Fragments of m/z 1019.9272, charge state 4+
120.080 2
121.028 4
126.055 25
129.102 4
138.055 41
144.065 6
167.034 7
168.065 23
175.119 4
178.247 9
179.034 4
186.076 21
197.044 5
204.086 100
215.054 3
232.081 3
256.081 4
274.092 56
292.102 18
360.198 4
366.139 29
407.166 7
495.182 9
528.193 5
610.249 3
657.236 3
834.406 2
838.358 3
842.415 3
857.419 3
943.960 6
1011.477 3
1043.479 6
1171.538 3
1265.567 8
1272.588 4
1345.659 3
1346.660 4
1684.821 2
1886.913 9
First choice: LANLTQGEDQYYLR, glycosylated (about 2393 Da of glycan, composition uncertain)
Probability correct: 90%
Observed mass: 4075.680 Da
Labelled peaks: 175.119 y1+ | 857.419 y6+ | 1043.479 y8+ | 1171.538 y9+ | 1272.588 y10+ | 138.055 HexNAc fragment oxonium | 144.065 HexNAc fragment oxonium | 168.065 HexNAc-2H2O oxonium | 186.076 HexNAc-H2O oxonium | 204.086 HexNAc oxonium | 274.092 NeuAc-H2O oxonium | 292.102 NeuAc oxonium | 366.139 HexHexNAc oxonium | 528.193 Hex2HexNAc oxonium | 657.236 HexHexNAcNeuAc oxonium | 842.415 Y0++ | 943.960 Y1++ | 1886.913 Y1+

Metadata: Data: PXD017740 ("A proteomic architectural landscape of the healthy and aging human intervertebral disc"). The material is from Homo sapiens. Spatial proteomics of human lumbar intervertebral discs from a young and an aged cadaver, sampling 11 locations (outer and inner annulus fibrosus, nucleus pulposus and transition zone) across three disc levels to build a reference proteome and describe age-related changes. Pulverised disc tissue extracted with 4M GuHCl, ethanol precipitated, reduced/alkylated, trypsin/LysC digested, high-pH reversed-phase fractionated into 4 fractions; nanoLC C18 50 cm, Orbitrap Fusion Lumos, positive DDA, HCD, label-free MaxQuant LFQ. The sample: material: intervertebral disc; extract: 4M guanidine hydrochloride extract, tryptic peptides; fraction: high pH reversed-phase fraction 2. Peptides were produced with trypsin as the protease. The instrument in this experiment was Orbitrap Fusion Lumos; ions were fragmented by HCD.